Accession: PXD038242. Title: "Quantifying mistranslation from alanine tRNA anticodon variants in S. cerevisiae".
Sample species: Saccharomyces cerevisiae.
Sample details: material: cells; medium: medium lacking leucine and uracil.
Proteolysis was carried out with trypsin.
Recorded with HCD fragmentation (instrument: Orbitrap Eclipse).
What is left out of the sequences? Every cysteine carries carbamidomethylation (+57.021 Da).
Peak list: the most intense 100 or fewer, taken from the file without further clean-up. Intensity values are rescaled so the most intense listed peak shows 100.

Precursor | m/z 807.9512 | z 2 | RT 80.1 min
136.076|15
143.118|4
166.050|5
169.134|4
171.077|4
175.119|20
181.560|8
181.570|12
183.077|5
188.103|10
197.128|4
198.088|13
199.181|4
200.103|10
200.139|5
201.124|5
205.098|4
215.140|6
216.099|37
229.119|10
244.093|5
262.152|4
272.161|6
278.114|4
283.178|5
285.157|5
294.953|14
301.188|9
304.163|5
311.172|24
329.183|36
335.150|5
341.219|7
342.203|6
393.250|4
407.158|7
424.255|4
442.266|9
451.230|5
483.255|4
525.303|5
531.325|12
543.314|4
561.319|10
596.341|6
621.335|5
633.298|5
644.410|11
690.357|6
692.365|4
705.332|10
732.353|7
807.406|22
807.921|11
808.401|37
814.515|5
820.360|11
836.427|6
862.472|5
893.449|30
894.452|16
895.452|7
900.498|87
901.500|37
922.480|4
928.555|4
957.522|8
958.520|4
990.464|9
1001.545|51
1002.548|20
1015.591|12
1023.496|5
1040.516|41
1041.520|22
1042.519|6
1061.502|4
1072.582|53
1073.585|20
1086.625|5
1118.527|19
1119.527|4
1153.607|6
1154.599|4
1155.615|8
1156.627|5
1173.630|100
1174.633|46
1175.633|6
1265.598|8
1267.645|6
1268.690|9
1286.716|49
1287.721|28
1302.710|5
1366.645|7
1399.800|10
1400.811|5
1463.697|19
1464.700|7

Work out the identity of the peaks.
175.119 y1 +R, 335.150 y2 +C, 561.319 y4 +LI, 690.357 y5 +E, 900.498 y7 +PI, 1001.545 y8 +T, 1072.582 y9 +A, 1173.630 y10 +T, 1286.716 y11 +L, 1399.800 y12 +L, 216.099 b2 +NT, 329.183 b3 +L, 442.266 b4 +L, 543.314 b5 +T, 1155.615 y10-18, 198.088 b2-18, 311.172 b3-18, 424.255 b4-18, 525.303 b5-18, 596.341 b6-18, 188.103 a2, 301.188 a3, 197.128 int. TL-18, 215.140 int. TL, 901.500 y7 iso1, 1002.548 y8 iso1, 1073.585 y9 iso1, 1156.627 y10-18 iso1, 1174.633 y10 iso1, 1175.633 y10 iso2, 1287.721 y11 iso1, 1400.811 y12 iso1

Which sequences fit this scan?
NTLLTATPIELICR, 0.99